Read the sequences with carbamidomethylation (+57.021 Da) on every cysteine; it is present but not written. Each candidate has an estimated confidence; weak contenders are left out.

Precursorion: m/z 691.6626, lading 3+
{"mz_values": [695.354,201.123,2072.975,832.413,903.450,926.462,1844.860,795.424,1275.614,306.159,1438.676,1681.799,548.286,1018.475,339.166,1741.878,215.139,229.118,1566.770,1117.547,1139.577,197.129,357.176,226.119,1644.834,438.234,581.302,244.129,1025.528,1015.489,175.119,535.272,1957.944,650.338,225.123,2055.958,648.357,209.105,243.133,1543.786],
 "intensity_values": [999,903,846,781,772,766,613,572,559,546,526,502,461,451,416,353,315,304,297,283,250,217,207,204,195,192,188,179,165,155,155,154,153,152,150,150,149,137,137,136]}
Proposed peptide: DLYDKYSAVDAHFLEMR
Assignment confidence: almost certain, 99%
PTMs: none
Elemental formula: C93H137N23O29S
Monoisotopic mass: 2071.9673 Da
Intensity explained: 70%
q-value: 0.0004
Taxon: Nematostella vectensis
Marked peaks: 175.119 = y1; 201.123 = a2; 209.105 = int(AH); 215.139 = int(LE-CO); 225.123 = int(LE-H2O); 229.118 = b2; 243.133 = int(LE); 244.129 = int(DK); 306.159 = y2; 357.176 = int(AVDA); 548.286 = y4; 695.354 = y5; 832.413 = y6; 903.450 = y7; 1018.475 = y8; 1117.547 = y9; 1275.614 = y11; 1438.676 = y12; 1566.770 = y13; 1681.799 = y14; 1844.860 = y15; 1957.944 = y16; 2072.975 = parent

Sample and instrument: This one is from Nematostella vectensis. The proteins were cleaved with trypsin. Acquisition instrument: Q Exactive. Processing: isotope clusters collapsed and converted to charge 1; other peaks left as measured.